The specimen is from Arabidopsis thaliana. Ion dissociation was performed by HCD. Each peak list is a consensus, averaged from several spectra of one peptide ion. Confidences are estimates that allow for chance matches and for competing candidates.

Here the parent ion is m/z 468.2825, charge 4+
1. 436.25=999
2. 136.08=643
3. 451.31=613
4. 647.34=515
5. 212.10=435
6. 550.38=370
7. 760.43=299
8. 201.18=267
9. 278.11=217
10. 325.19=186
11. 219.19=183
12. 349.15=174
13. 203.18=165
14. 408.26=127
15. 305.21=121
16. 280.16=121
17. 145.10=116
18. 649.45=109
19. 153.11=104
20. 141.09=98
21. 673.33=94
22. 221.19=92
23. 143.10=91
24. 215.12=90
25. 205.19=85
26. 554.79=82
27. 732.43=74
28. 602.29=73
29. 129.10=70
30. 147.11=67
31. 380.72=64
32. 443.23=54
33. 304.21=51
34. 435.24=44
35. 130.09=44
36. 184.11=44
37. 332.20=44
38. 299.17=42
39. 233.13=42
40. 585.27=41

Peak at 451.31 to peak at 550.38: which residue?
Between the peaks lies a gap of 99.07, matching valine (V), for which the residue mass is 99.07.

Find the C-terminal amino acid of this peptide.
Lysine, written K.

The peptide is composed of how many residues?
A total of 11 residues.

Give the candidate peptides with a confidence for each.
#1 [iTRAQ8plex]-MPNIYNALVVK[iTRAQ8plex] (0.99)

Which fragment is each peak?
b1 436.25 | Imm-Y 136.08 | y1 451.31 | b3 647.34 | int. PN 212.10 | y2 550.38 | b4 760.43 | int. YN 278.11 | int. PNI 325.19 | int. YNA 349.15 | a1 408.26 | cleaved tag 305.21 | y3 649.45 | int. PNIYNA 673.33 | a4 732.43 | int. PNIYN 602.29 | int. PN-28 184.11 | int. NAL 299.17

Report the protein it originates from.
ATP synthase subunit beta, chloroplastic (atpB, P19366), residues 40 to 50.

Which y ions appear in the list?
y1, y2 and y3.